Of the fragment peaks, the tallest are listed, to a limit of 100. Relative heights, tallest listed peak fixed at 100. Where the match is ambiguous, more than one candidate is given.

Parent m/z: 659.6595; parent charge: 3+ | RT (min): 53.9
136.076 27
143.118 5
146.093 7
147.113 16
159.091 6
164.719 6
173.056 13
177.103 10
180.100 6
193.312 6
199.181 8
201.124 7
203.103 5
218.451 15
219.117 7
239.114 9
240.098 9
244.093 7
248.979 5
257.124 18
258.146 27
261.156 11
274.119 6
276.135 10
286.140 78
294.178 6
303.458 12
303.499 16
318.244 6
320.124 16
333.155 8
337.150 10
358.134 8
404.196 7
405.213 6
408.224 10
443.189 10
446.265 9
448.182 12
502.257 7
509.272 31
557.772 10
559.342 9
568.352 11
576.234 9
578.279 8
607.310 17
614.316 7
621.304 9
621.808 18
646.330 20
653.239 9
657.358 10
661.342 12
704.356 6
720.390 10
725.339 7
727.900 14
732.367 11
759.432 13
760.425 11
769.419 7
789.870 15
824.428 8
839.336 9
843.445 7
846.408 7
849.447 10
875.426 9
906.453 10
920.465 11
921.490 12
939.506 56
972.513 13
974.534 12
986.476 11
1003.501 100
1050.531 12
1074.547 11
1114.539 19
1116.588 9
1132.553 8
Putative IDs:
1. DGLLDGFQQPM(+15.99)IHTFNK: 99%
Formula: C88H133N23O27S; Mass error: +5.3 ppm; Explained intensity: 46%; Cleavages seen: 12 of 16; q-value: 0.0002; Taxon: Drosophila melanogaster; Measured neutral mass: 1975.957 Da; Order not fixed by the main ion series: D1-G2, G6-Q8, M11-I12
Peaks accounted for:
- 147.113: y(1)
- 173.056: b(2)
- 258.146: a(3)
- 261.156: y(2)
- 286.140: b(3)
- 320.124: internal-DGF
- 333.155: internal-GFQ
- 408.224: y(3)
- 448.182: internal-DGFQ
- 502.257: y(8) 2+
- 509.272: y(4)
- 557.772: y(9)-NH3 2+
- 621.304: y(10)-H2O 2+
- 646.330: y(5)
- 732.367: y(12) 2+
- 789.870: y(13) 2+
- 846.408: b(8)
- 906.453: y(7)
- 939.506: y(8)-CH4SO
- 986.476: y(8)-NH3
- 1003.501: y(8)
- 1114.539: y(9)-NH3

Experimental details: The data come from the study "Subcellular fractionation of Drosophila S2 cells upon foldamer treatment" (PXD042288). The sample under study is from Drosophila melanogaster. Cells were separated with a subcellular protein fractionation kit with an adapted MNase step, then digested by iST with SP3. Peptides were run on nanoLC C18 with a 50-min gradient and DDA on a Q Exactive HF or Orbitrap Exploris 480. Sample details: material: cultured cells; medium: Schneider's Drosophila medium; time: 48 h. Cleavage enzyme: trypsin. Acquisition details: instrument Q Exactive HF, fragmentation HCD.